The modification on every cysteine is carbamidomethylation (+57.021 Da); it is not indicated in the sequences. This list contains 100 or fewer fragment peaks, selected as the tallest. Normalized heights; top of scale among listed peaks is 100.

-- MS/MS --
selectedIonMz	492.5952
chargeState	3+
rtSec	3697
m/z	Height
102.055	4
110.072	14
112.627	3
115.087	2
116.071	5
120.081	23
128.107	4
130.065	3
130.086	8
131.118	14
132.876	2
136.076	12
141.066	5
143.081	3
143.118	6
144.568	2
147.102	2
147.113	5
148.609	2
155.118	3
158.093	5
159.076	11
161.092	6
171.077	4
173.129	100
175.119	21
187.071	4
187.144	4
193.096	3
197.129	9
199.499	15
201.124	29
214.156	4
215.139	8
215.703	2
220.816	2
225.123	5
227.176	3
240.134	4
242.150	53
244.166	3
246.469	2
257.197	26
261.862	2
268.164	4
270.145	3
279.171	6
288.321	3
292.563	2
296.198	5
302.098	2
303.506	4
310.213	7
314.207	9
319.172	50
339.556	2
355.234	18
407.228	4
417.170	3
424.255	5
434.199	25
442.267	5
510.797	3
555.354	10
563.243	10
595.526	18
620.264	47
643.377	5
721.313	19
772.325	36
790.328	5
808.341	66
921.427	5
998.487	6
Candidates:
- SILQLISTGEDGSR, 99%
Modifications: none | Chemical formula: C61H106N18O24 | Share of listed intensity explained: 63% | Bond coverage: 11 of 13 | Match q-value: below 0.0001 | Measured neutral mass: 1474.764 Da | Order taken from the database: S1-I2, G12-S13
Matched peaks: 173.129 [a2], 808.341 [y8], 242.150 [internal LQ], 319.172 [y3], 620.264 [y6], 201.124 [b2], 434.199 [y4], 175.119 [y1], 721.313 [y7], 355.234 [internal ILQ], 159.076 [internal TG], 555.354 [b5], 563.243 [y5], 314.207 [b3], 158.093 [y1-NH3], 442.267 [b4], 921.427 [y9], 296.198 [b3-H2O], 141.066 [internal TG-H2O], 790.328 [y8-H2O], 424.255 [b4-H2O], 102.055 [imm. E], 187.071 [internal GE], 214.156 [internal LQ-CO], 227.176 [internal IL], 417.170 [y4-NH3], 302.098 [internal GED]

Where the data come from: The sample analysed here came from Schistosoma mansoni. Conditions of this sample: material: esophageal fragment; time: adult, 45 days after mouse infection. Proteins were subjected to digestion with trypsin.